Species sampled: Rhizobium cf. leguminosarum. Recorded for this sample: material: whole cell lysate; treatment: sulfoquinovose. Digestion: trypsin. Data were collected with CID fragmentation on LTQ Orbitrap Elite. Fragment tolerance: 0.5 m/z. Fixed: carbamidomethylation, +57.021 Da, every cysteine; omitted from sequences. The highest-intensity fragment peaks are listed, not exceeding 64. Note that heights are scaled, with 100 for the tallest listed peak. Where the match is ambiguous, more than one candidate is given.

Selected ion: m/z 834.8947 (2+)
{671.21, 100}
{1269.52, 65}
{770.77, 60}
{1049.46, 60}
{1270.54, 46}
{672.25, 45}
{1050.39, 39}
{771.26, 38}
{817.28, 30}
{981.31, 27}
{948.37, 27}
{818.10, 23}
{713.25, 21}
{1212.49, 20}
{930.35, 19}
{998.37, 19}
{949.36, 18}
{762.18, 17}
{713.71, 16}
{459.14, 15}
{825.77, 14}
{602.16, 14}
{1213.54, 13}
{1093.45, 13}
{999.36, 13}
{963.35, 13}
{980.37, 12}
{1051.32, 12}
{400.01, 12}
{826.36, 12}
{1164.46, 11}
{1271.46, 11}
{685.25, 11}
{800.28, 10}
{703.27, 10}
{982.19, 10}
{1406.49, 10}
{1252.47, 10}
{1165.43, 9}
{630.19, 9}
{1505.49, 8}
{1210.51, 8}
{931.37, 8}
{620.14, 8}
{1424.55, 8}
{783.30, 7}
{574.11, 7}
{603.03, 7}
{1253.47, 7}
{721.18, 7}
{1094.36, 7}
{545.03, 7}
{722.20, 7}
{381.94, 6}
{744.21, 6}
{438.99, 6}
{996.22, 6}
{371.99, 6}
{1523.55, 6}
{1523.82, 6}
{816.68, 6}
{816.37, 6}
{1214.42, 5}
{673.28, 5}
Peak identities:
m/z 371.99: a5
m/z 381.94: b5-H2O
m/z 400.01: b5
m/z 438.99: b6-H2O
m/z 459.14: y4
m/z 574.11: y5
m/z 602.16: b7-H2O
m/z 620.14: b7
m/z 671.21: y6
m/z 672.25: y6 13C
m/z 685.25: y12^2
m/z 703.27: b8-H2O
m/z 713.25: y13^2
m/z 721.18: b8
m/z 770.77: y14^2
m/z 816.37: y7-H2O
m/z 817.28: b9-H2O or y7-NH3
m/z 825.77: prec-H2O^2
m/z 930.35: y8-H2O
m/z 948.37: y8
m/z 949.36: y8 13C
m/z 980.37: b10-H2O
m/z 981.31: b10-NH3
m/z 982.19: b10-NH3 13C
m/z 998.37: b10
m/z 999.36: b10 13C
m/z 1049.46: y9
m/z 1050.39: y9 13C
m/z 1210.51: b12
m/z 1212.49: y10
m/z 1213.54: y10 13C
m/z 1252.47: y11-NH3
m/z 1253.47: y11-NH3 13C
m/z 1269.52: y11
m/z 1270.54: y11 13C
m/z 1406.49: b14-NH3
m/z 1505.49: b15-NH3
m/z 1523.55: y14-NH3
Peptide matches:
1) GAN(deam)GVGYTNYPDNVVK | highly likely, 90%
Modifications: deamidation on N3 | Monoisotopic mass: 1667.7791 Da | Precursor error: -2.6 ppm | Matched intensity: 75% | Residues the ladder does not order: G1-A2, N9-Y10, N13-K16